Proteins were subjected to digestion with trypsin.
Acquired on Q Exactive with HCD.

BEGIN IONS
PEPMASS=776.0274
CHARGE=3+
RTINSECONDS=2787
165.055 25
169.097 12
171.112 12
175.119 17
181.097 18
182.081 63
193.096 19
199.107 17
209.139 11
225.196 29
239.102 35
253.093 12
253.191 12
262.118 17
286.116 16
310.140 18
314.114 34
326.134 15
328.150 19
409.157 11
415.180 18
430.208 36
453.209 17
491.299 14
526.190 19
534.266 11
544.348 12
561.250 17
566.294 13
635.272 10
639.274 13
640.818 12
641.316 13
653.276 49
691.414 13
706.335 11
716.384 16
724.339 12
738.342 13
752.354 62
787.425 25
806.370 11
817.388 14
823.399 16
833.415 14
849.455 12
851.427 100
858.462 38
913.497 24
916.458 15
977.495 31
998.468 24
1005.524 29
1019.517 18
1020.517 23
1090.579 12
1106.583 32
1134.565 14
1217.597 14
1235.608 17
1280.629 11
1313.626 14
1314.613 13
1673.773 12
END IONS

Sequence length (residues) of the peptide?
Peptide length = 21 residues.

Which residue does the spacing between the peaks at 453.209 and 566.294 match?
The step is 113.085; leucine or isoleucine (L/I) has residue mass 113.084 and matches it.

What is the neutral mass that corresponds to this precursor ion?
2325.060 Da, found by subtracting 1.00728 from the m/z and multiplying the difference by 3.

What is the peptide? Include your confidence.
1. LSHDLGEVPAFNMYVPTESGY	high

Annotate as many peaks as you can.
y1+ 182.081 | y2+ 239.102 | int. PTE-H2O 310.140 | y3+ 326.134 | int. PTE 328.150 | int. NMY 409.157 | int. DLGE 415.180 | int. PAFN 430.208 | b4+ 453.209 | int. PAFNM 561.250 | b5+ 566.294 | y6-H2O+ 635.272 | b12++ 640.818 | b12++ M+1 641.316 | y6+ 653.276 | b13++ 706.335 | b7+ 752.354 | b8-H2O+ 833.415 | b8+ 851.427 | b10+ 1019.517 | b12+ 1280.629 | b15+ 1673.773

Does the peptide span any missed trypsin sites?
No.

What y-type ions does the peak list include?
y1, y2, y3 and y6.